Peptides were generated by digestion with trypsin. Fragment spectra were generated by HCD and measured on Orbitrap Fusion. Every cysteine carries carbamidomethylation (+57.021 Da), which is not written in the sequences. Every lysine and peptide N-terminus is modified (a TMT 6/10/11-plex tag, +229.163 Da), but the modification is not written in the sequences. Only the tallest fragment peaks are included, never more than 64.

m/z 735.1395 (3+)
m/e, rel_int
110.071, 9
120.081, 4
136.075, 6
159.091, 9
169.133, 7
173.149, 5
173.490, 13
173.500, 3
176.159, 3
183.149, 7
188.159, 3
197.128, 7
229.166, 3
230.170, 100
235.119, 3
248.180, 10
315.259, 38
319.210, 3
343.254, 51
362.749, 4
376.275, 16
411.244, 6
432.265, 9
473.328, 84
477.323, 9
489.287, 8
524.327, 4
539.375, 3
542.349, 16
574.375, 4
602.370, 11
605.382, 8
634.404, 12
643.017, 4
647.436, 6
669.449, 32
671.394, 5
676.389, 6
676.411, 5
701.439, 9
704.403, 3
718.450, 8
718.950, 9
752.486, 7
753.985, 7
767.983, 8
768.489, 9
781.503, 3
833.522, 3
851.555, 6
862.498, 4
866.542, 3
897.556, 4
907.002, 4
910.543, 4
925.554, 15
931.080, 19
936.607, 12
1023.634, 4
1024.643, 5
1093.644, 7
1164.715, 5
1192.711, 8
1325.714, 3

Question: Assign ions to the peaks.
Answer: y1 +K = 376.275; y2 +P = 473.328; y4 +PV = 669.449; y7 +PAV = 936.607; y8++ +K = 647.436; y13++ = 931.080; b1 +I = 343.254; b3 +PV = 539.375; b5 +LE = 781.503; b6 +E = 910.543; b7++ +K = 634.404; b9++ +PA = 718.450; b10++ +V = 767.983; a1 = 315.259; internal PV-CO = 169.133; internal PV = 197.128; internal PVLEEK = 925.554; tag ion = 230.170; b9++ M+1 = 718.950; b10++ M+1 = 768.489

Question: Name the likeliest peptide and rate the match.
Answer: IPVLEEKPAVPVPK
Probability correct: 99%